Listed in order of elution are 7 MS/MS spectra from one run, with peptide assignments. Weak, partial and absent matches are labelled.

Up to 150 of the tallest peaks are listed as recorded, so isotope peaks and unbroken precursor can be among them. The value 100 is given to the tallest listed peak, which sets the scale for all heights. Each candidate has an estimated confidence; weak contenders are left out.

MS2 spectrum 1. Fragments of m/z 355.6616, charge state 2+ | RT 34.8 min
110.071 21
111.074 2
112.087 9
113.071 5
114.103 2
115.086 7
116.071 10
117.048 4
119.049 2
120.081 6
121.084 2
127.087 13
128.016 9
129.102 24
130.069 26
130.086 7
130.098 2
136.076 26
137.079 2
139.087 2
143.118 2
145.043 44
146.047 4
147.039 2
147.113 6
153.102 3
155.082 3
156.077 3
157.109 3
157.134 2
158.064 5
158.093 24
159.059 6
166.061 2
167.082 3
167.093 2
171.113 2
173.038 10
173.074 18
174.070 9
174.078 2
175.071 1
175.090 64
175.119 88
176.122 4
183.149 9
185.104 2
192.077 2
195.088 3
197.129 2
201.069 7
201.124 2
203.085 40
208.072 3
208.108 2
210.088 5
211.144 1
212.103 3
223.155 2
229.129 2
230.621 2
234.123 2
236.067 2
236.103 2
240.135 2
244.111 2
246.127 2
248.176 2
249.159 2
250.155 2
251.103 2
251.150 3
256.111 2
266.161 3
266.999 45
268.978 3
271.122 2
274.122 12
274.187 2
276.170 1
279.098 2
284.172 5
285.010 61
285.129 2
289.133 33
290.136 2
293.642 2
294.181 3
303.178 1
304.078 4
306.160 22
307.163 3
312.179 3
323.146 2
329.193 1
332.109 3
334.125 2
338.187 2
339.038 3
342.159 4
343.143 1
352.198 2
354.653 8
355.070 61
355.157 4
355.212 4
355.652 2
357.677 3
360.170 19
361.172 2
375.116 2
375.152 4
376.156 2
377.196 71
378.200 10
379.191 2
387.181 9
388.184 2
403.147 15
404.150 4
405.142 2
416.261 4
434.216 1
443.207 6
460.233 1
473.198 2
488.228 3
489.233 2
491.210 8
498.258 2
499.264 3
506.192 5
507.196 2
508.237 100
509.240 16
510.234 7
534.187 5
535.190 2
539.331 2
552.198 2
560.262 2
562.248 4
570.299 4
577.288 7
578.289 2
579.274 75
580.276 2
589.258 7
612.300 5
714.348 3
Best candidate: MAMAMR
P(correct): 99%
Cleavages seen: 5 of 5
Explained peaks:
| m/z | ion |
|---|---|
| 508.237 | y4 |
| 175.119 | y1 |
| 579.274 | y5 |
| 377.196 | y3 |
| 175.090 | a2 |
| 203.085 | b2 |
| 289.133 | y2-NH3 |
| 158.093 | y1-NH3 |
| 306.160 | y2 |
| 360.170 | y3-NH3 |
| 509.240 | y4 isotope |
| 274.122 | internal AMA |
| 378.200 | y3 isotope |
| 112.087 | immonium R-NH3 |
| 491.210 | y4-NH3 |
| 176.122 | y1 isotope |
| 562.248 | y5-NH3 |
| 307.163 | y2 isotope |
| 157.109 | y1-H2O |
| 580.276 | y5 isotope |
| 290.136 | y2-NH3 isotope |
| 361.172 | y3-NH3 isotope |
| 334.125 | b3 |

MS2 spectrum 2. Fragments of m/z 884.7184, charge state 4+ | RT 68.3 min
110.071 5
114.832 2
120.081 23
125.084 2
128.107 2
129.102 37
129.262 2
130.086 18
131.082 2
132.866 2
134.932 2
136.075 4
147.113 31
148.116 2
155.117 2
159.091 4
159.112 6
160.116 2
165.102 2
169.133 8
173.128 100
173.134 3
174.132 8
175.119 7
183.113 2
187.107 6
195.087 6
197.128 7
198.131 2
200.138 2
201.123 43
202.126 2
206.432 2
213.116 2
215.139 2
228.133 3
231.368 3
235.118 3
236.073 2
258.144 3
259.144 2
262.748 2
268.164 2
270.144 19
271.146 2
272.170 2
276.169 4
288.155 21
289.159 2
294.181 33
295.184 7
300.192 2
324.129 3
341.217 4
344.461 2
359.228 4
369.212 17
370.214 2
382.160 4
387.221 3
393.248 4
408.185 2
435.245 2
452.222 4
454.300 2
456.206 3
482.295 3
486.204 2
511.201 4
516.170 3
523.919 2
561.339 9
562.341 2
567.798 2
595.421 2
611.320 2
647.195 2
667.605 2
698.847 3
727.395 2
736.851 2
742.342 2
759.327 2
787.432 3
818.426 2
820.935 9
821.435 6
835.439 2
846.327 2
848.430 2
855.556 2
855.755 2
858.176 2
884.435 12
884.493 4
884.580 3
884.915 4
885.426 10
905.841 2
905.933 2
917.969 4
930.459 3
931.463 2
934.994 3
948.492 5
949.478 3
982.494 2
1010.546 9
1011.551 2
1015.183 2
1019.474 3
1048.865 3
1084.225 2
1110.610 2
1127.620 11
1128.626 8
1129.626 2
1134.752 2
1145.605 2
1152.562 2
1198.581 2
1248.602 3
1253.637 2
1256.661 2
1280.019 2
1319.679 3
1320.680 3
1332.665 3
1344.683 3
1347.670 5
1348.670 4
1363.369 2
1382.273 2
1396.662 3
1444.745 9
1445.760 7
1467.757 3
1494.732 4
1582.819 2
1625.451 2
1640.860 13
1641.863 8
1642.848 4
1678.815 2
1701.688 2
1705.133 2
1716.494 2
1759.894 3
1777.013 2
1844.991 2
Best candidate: TVSVLNGGFRNWLKEGHPVTSEPSRPEPAVFK
P(correct): 99%
Cleavages seen: 15 of 31
Explained peaks:
| m/z | ion |
|---|---|
| 173.128 | a2 |
| 201.123 | b2 |
| 129.102 | y1-H2O |
| 294.181 | y2 |
| 147.113 | y1 |
| 120.081 | immonium F |
| 288.155 | b3 |
| 270.144 | b3-H2O |
| 130.086 | y1-NH3 |
| 369.212 | b4-H2O |
| 1640.860 | y15 |
| 1127.620 | y10 |
| 820.935 | y15++ |
| 561.339 | y5 |
| 1641.863 | y15 isotope |
| 1128.626 | y10 isotope |
| 174.132 | a2 isotope |
| 295.184 | y2 isotope |
| 197.128 | y3++ |
| 159.112 | internal VS-CO |
| 195.087 | internal GH |
| 821.435 | y15++ isotope |
| 187.107 | internal VS |
| 948.492 | b17++ |
| 110.071 | immonium H |
| 452.222 | internal KEGH |
| 159.091 | immonium W |
| 359.228 | a4 |
| 393.248 | y3 |
| 276.169 | y2-H2O |
| 917.969 | y17++ |
| 228.133 | internal LN |
| 482.295 | b5-H2O |
| 324.129 | internal EGH |
| 387.221 | b4 |
| 258.144 | internal KE |
| 235.118 | internal HP |
| 787.432 | y7 |
| 1759.894 | y16-H2O |
| 1129.626 | y10 2nd isotope |
| 1145.605 | b11 |
| 200.138 | internal LN-CO |
| 160.116 | internal VS-CO isotope |
| 370.214 | b4-H2O isotope |
| 271.146 | b3-H2O isotope |
| 289.159 | b3 isotope |
| 183.113 | b2-H2O |
| 1253.637 | b23++ |
| 1256.661 | y11 |
| 300.192 | internal SVL |
| 148.116 | y1 isotope |
| 562.341 | y5 isotope |
| 268.164 | internal PAV |
| 982.494 | y18++ |
| 202.126 | b2 isotope |

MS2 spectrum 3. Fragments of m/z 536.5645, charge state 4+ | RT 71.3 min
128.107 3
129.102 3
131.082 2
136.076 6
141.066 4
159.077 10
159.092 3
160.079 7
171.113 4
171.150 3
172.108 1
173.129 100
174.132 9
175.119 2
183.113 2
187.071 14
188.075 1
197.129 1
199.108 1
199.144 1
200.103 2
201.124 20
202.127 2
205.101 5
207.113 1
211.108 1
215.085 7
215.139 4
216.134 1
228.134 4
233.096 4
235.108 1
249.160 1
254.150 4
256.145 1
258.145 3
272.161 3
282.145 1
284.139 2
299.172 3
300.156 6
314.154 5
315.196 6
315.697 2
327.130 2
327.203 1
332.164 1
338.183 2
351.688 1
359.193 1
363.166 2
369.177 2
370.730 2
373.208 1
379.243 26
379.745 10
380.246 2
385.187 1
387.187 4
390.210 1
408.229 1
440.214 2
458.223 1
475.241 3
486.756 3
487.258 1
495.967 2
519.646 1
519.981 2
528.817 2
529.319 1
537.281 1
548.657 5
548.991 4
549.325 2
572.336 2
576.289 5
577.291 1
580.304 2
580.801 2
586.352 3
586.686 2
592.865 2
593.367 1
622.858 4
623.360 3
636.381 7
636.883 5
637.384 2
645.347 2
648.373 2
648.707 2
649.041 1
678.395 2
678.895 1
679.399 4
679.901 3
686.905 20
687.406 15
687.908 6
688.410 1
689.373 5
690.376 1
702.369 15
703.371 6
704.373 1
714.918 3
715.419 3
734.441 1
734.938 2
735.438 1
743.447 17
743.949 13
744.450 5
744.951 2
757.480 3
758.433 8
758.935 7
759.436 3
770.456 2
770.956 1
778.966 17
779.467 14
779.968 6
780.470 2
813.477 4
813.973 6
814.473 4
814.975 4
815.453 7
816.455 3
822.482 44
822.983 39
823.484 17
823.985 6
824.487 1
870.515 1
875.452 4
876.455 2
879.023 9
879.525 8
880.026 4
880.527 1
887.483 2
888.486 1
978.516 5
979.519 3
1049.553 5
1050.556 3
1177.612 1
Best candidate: SLGEISALTSKLADLRRQGK
P(correct): 99%
Cleavages seen: 11 of 19
Explained peaks:
| m/z | ion |
|---|---|
| 173.129 | a2 |
| 822.482 | y15++ |
| 822.983 | y15++ isotope |
| 379.243 | y6++ |
| 686.905 | y12++ |
| 201.124 | b2 |
| 823.484 | y15++ 2nd isotope |
| 743.447 | y13++ |
| 778.966 | y14++ |
| 687.406 | y12++ isotope |
| 187.071 | internal GE |
| 779.467 | y14++ isotope |
| 743.949 | y13++ isotope |
| 159.077 | internal SA |
| 379.745 | y6++ isotope |
| 879.023 | y16++ |
| 174.132 | a2 isotope |
| 879.525 | y16++ isotope |
| 636.381 | y11++ |
| 813.973 | y15-NH3++ |
| 779.968 | y14++ 2nd isotope |
| 687.908 | y12++ 2nd isotope |
| 823.985 | y15++ 3rd isotope |
| 300.156 | internal LGE |
| 744.450 | y13++ 2nd isotope |
| 548.657 | y15+++ |
| 636.883 | y11++ isotope |
| 141.066 | internal SA-H2O |
| 215.139 | internal LT |
| 548.991 | y15+++ isotope |
| 880.026 | y16++ 2nd isotope |
| 814.975 | y15-NH3++ 2nd isotope |
| 254.150 | internal ISA-H2O |
| 813.477 | y15-H2O++ |
| 387.187 | b4 |
| 814.473 | y15-NH3++ isotope |
| 171.113 | internal LG |
| 258.145 | b3 |
| 757.480 | y6 |
| 272.161 | internal ISA |
| 129.102 | y1-H2O |
| 586.352 | y16+++ |
| 380.246 | y6++ 2nd isotope |
| 369.177 | b4-H2O |
| 586.686 | y16+++ isotope |
| 592.865 | y10++ |
| 549.325 | y15+++ 2nd isotope |
| 734.938 | y13-NH3++ |
| 528.817 | y9++ |
| 637.384 | y11++ 2nd isotope |
| 648.707 | y18+++ isotope |
| 202.127 | b2 isotope |
| 495.967 | y13+++ |
| 370.730 | y6-NH3++ |
| 770.456 | y14-NH3++ |
| 678.395 | y12-NH3++ |
| 648.373 | y18+++ |
| 744.951 | y13++ 3rd isotope |
| 131.082 | internal SA-CO |
| 780.470 | y14++ 3rd isotope |
| 183.113 | b2-H2O |
| 519.981 | y14+++ isotope |
| 197.129 | internal LT-H2O |
| 688.410 | y12++ 3rd isotope |
| 519.646 | y14+++ |
| 188.075 | internal GE isotope |
| 880.527 | y16++ 3rd isotope |
| 593.367 | y10++ isotope |
| 529.319 | y9++ isotope |
| 770.956 | y14-NH3++ isotope |
| 359.193 | a4 |
| 678.895 | y12-NH3++ isotope |
| 870.515 | y16-NH3++ |
| 734.441 | y13-H2O++ |
| 649.041 | y18+++ 2nd isotope |
| 282.145 | internal LGE-H2O |
| 216.134 | internal SK |
| 735.438 | y13-NH3++ isotope |
| 373.208 | internal SALT |
Apparently also in the isolation window: MTVVQAYIGGIHYR, charge 3, m/z 536.62; its peaks: y1 175.119, b2 233.096, b3 332.164, y2 338.183, y3 475.241, y5 645.347, y6 702.369, y7 815.453, y8 978.516, y9 1049.553, y10 1177.612

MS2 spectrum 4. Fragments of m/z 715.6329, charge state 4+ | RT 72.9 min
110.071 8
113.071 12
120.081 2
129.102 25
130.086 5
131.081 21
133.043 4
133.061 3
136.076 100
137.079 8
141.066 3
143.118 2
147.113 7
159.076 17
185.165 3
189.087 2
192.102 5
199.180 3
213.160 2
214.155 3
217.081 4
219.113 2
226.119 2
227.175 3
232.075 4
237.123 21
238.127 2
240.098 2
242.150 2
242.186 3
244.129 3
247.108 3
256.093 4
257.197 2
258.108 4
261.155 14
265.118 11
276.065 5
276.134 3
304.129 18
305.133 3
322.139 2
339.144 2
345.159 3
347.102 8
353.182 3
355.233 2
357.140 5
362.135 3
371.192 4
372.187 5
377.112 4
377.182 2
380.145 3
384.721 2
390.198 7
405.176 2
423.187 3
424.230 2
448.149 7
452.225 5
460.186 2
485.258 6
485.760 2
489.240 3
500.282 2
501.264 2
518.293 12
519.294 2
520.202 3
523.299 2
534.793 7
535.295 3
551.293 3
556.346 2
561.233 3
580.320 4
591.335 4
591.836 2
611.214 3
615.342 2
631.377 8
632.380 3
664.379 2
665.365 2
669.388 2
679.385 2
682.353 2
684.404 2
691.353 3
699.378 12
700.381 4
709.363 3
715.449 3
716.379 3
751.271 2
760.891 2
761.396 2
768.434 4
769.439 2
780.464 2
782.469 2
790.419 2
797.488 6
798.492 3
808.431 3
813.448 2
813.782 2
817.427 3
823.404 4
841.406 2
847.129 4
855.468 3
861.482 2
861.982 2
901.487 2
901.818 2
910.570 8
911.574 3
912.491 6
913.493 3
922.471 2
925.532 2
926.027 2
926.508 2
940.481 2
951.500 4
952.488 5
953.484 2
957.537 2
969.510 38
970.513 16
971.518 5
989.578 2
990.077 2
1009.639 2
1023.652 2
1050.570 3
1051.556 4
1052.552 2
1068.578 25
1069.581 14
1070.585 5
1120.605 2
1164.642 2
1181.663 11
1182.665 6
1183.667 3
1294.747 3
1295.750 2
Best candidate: GTYTDC(cam)AIKKGLEQLLVGGSHLKENK
P(correct): 99%
Cleavages seen: 18 of 25
Explained peaks:
| m/z | ion |
|---|---|
| 136.076 | immonium Y |
| 969.510 | y9 |
| 1068.578 | y10 |
| 129.102 | y1-H2O |
| 237.123 | internal TY-CO |
| 131.081 | y2++ |
| 304.129 | b3-H2O |
| 159.076 | b2 |
| 970.513 | y9 isotope |
| 1069.581 | y10 isotope |
| 261.155 | y2 |
| 518.293 | y4 |
| 265.118 | internal TY |
| 1181.663 | y11 |
| 631.377 | y5 |
| 137.079 | immonium Y isotope |
| 110.071 | immonium H |
| 347.102 | internal DC(cam)A |
| 448.149 | internal TDC(cam)A |
| 147.113 | y1 |
| 390.198 | y3 |
| 534.793 | y10++ |
| 1182.665 | y11 isotope |
| 912.491 | y8 |
| 485.258 | y9++ |
| 952.488 | y9-NH3 |
| 130.086 | y1-NH3 |
| 971.518 | y9 2nd isotope |
| 276.065 | internal DC(cam) |
| 1070.585 | y10 2nd isotope |
| 372.187 | y3-H2O |
| 768.434 | y6 |
| 232.075 | internal C(cam)A |
| 133.043 | immonium C(cam) |
| 591.335 | y11++ |
| 1051.556 | y10-NH3 |
| 951.500 | y9-H2O |
| 377.112 | internal TDC(cam) |
| 217.081 | internal TD |
| 371.192 | internal LEQ |
| 258.108 | internal EQ |
| 247.108 | internal TY-H2O |
| 141.066 | b2-H2O |
| 362.135 | internal YTD-H2O |
| 535.295 | y10++ isotope |
| 423.187 | b4 |
| 305.133 | b3-H2O isotope |
| 913.493 | y8 isotope |
| 380.145 | internal YTD |
| 1050.570 | y10-H2O |
| 1183.667 | y11 2nd isotope |
| 242.186 | internal IK |
| 520.202 | b5-H2O |
| 855.468 | y7 |
| 353.182 | internal LEQ-H2O |
| 185.165 | internal LV-CO |
| 632.380 | y5 isotope |
| 1294.747 | y12 |
| 199.180 | internal LL-CO |
| 244.129 | y2-NH3 |
| 227.175 | internal LL |
| 345.159 | internal C(cam)AI |
| 214.155 | internal QL-CO |
| 861.982 | y16++ isotope |
| 519.294 | y4 isotope |
| 238.127 | internal TY-CO isotope |
| 384.721 | y6++ |
| 242.150 | internal QL |
| 769.439 | y6 isotope |
| 460.186 | internal DC(cam)AI |
| 925.532 | y17++ |
| 322.139 | b3 |
| 990.077 | y18++ isotope |
| 500.282 | y4-H2O |
| 485.760 | y9++ isotope |
| 405.176 | b4-H2O |
| 861.482 | y16++ |
| 953.484 | y9-NH3 isotope |
| 591.836 | y11++ isotope |
| 355.233 | internal QLL |
| 989.578 | y18++ |
| 751.271 | b7-H2O |
| 257.197 | internal KK |
| 240.098 | internal EQ-H2O |
| 926.027 | y17++ isotope |
| 1052.552 | y10-NH3 isotope |
| 1295.750 | y12 isotope |
| 1164.642 | y11-NH3 |
| 213.160 | internal LV |
| 189.087 | internal TD-CO |
| 501.264 | y4-NH3 |

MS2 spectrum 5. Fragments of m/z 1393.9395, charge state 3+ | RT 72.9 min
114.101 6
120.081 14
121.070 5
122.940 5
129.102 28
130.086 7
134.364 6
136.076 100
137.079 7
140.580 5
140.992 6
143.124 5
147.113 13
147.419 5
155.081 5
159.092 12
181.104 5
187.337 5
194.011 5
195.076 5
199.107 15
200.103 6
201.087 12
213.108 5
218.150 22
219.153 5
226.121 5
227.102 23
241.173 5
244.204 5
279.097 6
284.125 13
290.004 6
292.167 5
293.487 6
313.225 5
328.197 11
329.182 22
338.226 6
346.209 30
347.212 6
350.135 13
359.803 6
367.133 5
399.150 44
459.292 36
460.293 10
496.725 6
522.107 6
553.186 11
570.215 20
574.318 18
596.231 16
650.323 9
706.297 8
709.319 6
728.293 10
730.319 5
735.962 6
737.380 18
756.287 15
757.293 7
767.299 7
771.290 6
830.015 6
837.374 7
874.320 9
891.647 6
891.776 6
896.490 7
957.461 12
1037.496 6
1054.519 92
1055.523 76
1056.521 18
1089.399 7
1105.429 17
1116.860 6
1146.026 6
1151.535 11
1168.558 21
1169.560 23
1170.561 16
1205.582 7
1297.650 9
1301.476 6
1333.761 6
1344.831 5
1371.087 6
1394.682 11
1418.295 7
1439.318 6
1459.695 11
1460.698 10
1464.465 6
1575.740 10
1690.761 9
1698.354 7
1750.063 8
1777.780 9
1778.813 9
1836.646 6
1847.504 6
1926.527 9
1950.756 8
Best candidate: ADYPEGDGNWANYNTFGSAEAATSDDYKN(deam)PGYYDIQAK
P(correct): 85%
Runners-up: ADYPEGDGNWANYNTFGSAEAATSDDYKNPGYYDIQAK isolated at M+1, 5%
Cleavages seen: 15 of 37
Explained peaks, taking the likeliest candidate:
| m/z | ion |
|---|---|
| 136.076 | immonium Y |
| 1054.519 | y9 |
| 1055.523 | y9 isotope |
| 399.150 | internal PEGD |
| 459.292 | y4 |
| 346.209 | y3 |
| 129.102 | y1-H2O |
| 227.102 | internal PE |
| 1169.560 | y10 |
| 218.150 | y2 |
| 329.182 | y3-NH3 |
| 570.215 | internal PEGDGN |
| 737.380 | y6 |
| 574.318 | y5 |
| 1056.521 | y9 2nd isotope |
| 1105.429 | b10 |
| 596.231 | internal PGYYD |
| 1170.561 | y10 isotope |
| 199.107 | internal PE-CO |
| 120.081 | immonium F |
| 350.135 | b3 |
| 147.113 | y1 |
| 284.125 | internal PEG |
| 957.461 | y8 |
| 159.092 | immonium W |
| 201.087 | internal AE |
| 1151.535 | y10-H2O |
| 328.197 | y3-H2O |
| 1575.740 | y13 |
| 460.293 | y4 isotope |
| 1297.650 | y11 |
| 1690.761 | y14 |
| 1777.780 | y15 |
| 137.079 | immonium Y isotope |
| 837.374 | y14-NH3++ |
| 130.086 | y1-NH3 |
| 709.319 | internal PGYYDI |
| 347.212 | y3 isotope |
| 1037.496 | y9-NH3 |
| 279.097 | internal DY |
| 200.103 | internal QA |
| 292.167 | internal YK |
| 219.153 | y2 isotope |
| 155.081 | internal PG |

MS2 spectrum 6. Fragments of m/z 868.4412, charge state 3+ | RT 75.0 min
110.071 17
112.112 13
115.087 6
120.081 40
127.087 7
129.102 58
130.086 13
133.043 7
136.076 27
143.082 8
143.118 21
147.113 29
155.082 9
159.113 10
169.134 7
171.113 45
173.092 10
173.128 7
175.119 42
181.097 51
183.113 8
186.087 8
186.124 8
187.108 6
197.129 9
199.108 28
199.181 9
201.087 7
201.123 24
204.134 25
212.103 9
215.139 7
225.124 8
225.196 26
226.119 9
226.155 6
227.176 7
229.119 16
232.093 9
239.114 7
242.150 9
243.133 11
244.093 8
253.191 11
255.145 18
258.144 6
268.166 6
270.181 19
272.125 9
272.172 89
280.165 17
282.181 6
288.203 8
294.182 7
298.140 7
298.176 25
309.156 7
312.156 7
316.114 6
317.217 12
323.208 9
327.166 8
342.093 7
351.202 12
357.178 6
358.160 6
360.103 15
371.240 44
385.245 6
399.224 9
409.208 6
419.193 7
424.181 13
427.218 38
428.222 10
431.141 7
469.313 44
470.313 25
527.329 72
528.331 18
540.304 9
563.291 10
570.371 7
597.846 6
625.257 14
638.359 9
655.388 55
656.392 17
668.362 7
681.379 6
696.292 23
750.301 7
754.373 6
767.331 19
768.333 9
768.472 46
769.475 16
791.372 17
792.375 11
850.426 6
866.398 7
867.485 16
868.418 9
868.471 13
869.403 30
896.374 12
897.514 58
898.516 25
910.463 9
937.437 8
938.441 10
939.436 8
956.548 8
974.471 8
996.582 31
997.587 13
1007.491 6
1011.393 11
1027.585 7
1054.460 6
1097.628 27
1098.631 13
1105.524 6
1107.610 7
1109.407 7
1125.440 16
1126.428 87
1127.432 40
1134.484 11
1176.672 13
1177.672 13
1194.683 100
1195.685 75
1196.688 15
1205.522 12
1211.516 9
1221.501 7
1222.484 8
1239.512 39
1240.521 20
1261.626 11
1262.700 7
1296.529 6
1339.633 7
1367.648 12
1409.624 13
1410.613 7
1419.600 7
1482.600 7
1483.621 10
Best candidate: AVPPNNSN(deam)AAEDDLPTVELQGVVPR
P(correct): 35%
Runners-up: AVPPNN(deam)SNAAEDDLPTVELQGVVPR, 35%; AVPPN(deam)NSNAAEDDLPTVELQGVVPR, 30%
Explained peaks, taking the likeliest candidate:
| m/z | ion |
|---|---|
| 1194.683 | y11 |
| 272.172 | y2 |
| 1195.685 | y11 isotope |
| 527.329 | y5 |
| 897.514 | y8 |
| 655.388 | y6 |
| 768.472 | y7 |
| 171.113 | b2 |
| 371.240 | y3 |
| 175.119 | y1 |
| 427.218 | internal DLPT |
| 996.582 | y9 |
| 1097.628 | y10 |
| 298.176 | internal PTV |
| 898.516 | y8 isotope |
| 143.118 | a2 |
| 528.331 | y5 isotope |
| 255.145 | y2-NH3 |
| 280.165 | internal PTV-H2O |
| 656.392 | y6 isotope |
| 769.475 | y7 isotope |
| 360.103 | internal EDD |
| 1196.688 | y11 2nd isotope |
| 625.257 | internal PPNNSN(deam) |
| 1409.624 | b14 |
| 1176.672 | y11-H2O |
| 1098.631 | y10 isotope |
| 1177.672 | y11-H2O isotope |
| 997.587 | y9 isotope |
| 428.222 | internal DLPT isotope |
| 540.304 | internal PTVEL |
| 272.125 | internal AAE |
| 638.359 | y6-NH3 |
| 937.437 | b10 |
| 186.124 | y3++ |
| 342.093 | internal EDD-H2O |
| 866.398 | b9 |
| 668.362 | internal PTVELQ |
| 294.182 | internal VPP |
| 309.156 | internal PPN |
| 431.141 | internal AEDD |
| 597.846 | y11++ |
| 1296.529 | b13 |
| 316.114 | internal AED |
| 268.166 | b3 |

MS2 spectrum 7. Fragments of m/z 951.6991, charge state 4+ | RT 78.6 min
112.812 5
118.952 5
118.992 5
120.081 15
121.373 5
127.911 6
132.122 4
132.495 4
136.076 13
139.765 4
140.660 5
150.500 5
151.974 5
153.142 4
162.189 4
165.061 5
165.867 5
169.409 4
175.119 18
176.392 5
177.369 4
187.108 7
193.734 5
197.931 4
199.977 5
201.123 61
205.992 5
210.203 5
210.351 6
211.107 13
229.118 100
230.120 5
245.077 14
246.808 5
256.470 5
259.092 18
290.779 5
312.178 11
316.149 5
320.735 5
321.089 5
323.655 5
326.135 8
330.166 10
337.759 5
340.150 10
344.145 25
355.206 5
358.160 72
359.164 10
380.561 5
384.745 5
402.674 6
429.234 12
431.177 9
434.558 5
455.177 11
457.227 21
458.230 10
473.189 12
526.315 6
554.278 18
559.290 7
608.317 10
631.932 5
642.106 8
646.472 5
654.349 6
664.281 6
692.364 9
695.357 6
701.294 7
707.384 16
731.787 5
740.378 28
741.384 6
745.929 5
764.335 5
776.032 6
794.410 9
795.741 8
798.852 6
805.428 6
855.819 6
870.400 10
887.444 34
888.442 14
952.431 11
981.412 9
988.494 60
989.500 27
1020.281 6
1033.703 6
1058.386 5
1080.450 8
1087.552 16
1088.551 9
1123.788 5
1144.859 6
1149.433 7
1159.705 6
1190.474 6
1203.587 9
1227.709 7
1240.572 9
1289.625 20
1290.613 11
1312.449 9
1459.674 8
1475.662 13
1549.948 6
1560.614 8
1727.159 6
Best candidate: VEEVEDVSPGPWGLVKEEEGYGESDVTFSVNQHR
P(correct): 90%
Cleavages seen: 14 of 33
Explained peaks:
| m/z | ion |
|---|---|
| 229.118 | b2 |
| 358.160 | b3 |
| 201.123 | a2 |
| 988.494 | y8 |
| 887.444 | y7 |
| 740.378 | y6 |
| 989.500 | y8 isotope |
| 344.145 | internal VED |
| 457.227 | b4 |
| 1289.625 | y11 |
| 554.278 | y4 |
| 259.092 | internal EE |
| 175.119 | y1 |
| 1087.552 | y9 |
| 120.081 | immonium F |
| 245.077 | internal ED |
| 888.442 | y7 isotope |
| 136.076 | immonium Y |
| 211.107 | b2-H2O |
| 1475.662 | y13 |
| 429.234 | a4 |
| 473.189 | internal EVED |
| 312.178 | y2 |
| 340.150 | b3-H2O |
| 608.317 | internal PGPWGL |
| 458.230 | b4 isotope |
| 330.166 | y8+++ |
| 359.164 | b3 isotope |
| 1240.572 | y22++ |
| 431.177 | internal EDVS |
| 1088.551 | y9 isotope |
| 326.135 | internal VED-H2O |
| 701.294 | b6 |
| 187.108 | internal VS |
| 741.384 | y6 isotope |
| 316.149 | internal DVT |
| 230.120 | b2 isotope |

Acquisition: The biological source of the sample is Homo sapiens. The proteins underwent trypsin digestion. Peptide fragmentation: HCD.